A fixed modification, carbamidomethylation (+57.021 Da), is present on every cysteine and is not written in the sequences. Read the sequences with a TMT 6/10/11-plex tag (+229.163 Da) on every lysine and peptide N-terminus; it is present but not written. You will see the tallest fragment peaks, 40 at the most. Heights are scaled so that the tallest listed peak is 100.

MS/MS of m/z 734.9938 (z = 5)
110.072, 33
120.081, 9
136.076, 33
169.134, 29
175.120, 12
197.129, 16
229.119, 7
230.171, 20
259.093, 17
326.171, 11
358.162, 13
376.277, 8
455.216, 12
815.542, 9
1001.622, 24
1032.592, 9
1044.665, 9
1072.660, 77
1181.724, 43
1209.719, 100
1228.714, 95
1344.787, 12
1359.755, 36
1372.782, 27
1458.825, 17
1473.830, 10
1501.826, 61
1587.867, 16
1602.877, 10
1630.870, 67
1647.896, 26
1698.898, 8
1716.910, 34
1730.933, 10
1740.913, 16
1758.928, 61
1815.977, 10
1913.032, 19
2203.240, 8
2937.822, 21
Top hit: EKVWAHYEEQPVEEVMPVLEEKER [confident]
Modified residues: only the fixed ones; Formula: C157[13C]12H263N36[15N]3O49S; Explained intensity: 93%; Precursor neutral mass: 3669.933 Da; Residues the ladder does not order: E1-V3, P17-V18, L19-E23
Peak assignments:
y1 175.12
y6 1032.59
y8 1228.71
y9 1359.76
y10 1458.83
y11 1587.87
y12 1716.91
y13 1815.98
y14 1913.03
b3 815.54
b4 1001.62
b5 1072.66
b6 1209.72
b7 1372.78
b8 1501.83
b9 1630.87
b10 1758.93
y12-H2O 1698.90
b10-H2O 1740.91
a5 1044.67
a6 1181.72
a7 1344.79
a8 1473.83
a9 1602.88
a10 1730.93
internal PV-CO 169.13
internal PV 197.13
internal VE 229.12
internal EE 259.09
internal PVE 326.17
internal VEE 358.16
internal PVEE 455.22
imm H 110.07
imm Y 136.08
intact tag 230.17

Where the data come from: The sample was sourced from Homo sapiens. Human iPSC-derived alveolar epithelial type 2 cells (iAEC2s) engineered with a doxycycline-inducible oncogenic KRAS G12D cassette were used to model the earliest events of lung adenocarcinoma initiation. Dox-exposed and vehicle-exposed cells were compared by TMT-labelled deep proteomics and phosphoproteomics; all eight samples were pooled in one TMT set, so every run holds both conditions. The sample: strain: iPSC line with NKX2-1 GFP and SFTPC tdTomato reporters; material: iPSC-derived alveolar epithelial type 2 cells; genotype: doxycycline-inducible KRAS G12D in AAVS1; extract: whole proteome; tmt mix: doxycycline vs vehicle. Digestion was done with trypsin. The measurements were made on Q Exactive HF-X. Peaks come from MaxQuant's processed lists, in which most multiply charged fragments are given as 1+.